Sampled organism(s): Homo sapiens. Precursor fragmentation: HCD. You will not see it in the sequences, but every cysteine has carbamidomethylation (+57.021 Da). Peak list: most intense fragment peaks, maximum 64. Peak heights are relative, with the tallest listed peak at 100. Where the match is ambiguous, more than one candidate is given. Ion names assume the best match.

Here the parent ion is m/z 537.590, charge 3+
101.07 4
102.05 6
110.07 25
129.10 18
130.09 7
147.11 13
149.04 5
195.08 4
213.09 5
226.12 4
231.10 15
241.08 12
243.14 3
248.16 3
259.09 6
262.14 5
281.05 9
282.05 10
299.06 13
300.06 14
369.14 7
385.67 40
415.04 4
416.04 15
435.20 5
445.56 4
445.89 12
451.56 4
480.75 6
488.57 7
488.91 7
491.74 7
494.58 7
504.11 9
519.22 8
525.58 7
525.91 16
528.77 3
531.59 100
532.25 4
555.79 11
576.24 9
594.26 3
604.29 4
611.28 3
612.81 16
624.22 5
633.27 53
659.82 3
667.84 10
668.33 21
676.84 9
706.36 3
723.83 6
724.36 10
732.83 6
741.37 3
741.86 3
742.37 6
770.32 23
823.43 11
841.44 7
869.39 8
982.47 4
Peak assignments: parent-H2O+++ 531.59, y6 633.27, y7++ 385.67, imm H 110.07, y7 770.32, y12-NH3++ 668.33, y1-H2O 129.10, y11++ 612.81, a2 231.10, y1 147.11, b2-H2O 241.08, y10++ 555.79, b7-H2O 823.43, b6-H2O 724.36, y12-H2O++ 667.84, y5 576.24, y12++ 676.84, y8 869.39, y4 519.22, b7 841.44, y9++ 491.74, y13+++ 494.58, b3-H2O 369.14, y1-NH3 130.09, a1 102.05, b6 742.37, b13++ 732.83, b8-H2O++ 480.75, b13-H2O++ 723.83, b2 259.09, y8++ 435.20, y2 262.14, imm Q 101.07, y9 982.47, y12+++ 451.56, y11-NH3++ 604.29, y13++ 741.37, b5-H2O 611.28, internal NK 243.14
Top hit: EEQNKLVHGGPCDK - very strong
PTMs: only the fixed ones
Molecular formula: C66H107N21O24S
Theoretical neutral mass: 1609.7519 Da
Explained intensity: 75%
Protein match: Kallikrein-6 (KLK6, Q92876)
Position in protein: 17-30
Taxon: Homo sapiens
Measured neutral mass: 1609.748 Da